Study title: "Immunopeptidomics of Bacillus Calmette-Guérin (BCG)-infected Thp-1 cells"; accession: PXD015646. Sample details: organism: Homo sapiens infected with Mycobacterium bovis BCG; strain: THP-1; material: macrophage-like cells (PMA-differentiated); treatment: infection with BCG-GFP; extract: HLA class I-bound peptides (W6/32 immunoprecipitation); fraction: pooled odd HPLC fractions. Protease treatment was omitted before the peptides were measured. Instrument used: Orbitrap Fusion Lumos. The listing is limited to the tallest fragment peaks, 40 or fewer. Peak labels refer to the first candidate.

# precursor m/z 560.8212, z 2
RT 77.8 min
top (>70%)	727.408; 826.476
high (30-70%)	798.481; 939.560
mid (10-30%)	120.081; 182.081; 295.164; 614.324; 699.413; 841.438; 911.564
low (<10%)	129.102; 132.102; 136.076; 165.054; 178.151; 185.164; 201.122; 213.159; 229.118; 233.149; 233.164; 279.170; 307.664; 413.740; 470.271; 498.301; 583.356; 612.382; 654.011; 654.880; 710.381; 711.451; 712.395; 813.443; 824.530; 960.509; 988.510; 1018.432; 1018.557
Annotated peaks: 182.081 y(1), 295.164 y(2), 229.118 b(2), 614.324 b(5), 307.664 b(5)++, 727.408 b(6), 826.476 b(7), 413.740 b(7)++, 939.560 b(8), 710.381 b(6)-NH3, 201.122 a(2), 699.413 a(6), 798.481 a(7), 911.564 a(8), 185.164 LV-CO internal, 213.159 LV internal, 136.076 imm(Y)
Top hit: DLRTQLVLY
Assignment confidence: 0.99
Also possible: none
PTMs: none
Explained intensity: 79%
Neutral mass: 1119.628 Da